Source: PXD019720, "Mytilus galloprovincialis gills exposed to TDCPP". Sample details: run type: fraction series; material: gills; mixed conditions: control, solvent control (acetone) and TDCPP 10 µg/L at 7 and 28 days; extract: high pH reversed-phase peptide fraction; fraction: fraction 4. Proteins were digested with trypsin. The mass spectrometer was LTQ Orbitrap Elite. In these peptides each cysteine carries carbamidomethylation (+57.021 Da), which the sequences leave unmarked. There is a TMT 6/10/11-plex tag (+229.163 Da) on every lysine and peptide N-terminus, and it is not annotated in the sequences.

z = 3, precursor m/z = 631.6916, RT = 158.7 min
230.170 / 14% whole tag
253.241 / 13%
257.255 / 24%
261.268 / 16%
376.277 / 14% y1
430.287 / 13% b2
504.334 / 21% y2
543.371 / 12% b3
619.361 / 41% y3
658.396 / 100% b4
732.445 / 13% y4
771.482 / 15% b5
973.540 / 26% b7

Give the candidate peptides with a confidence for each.
* SLLDLSDTSIDQK - 99%

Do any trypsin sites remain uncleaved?
No, none.

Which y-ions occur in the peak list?
y1, y2, y3 and y4.

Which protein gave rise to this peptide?
NAD(P)H oxidase (H2O2-forming) (MGAL_10B090349, A0A8B6GX76), residues 935 to 947.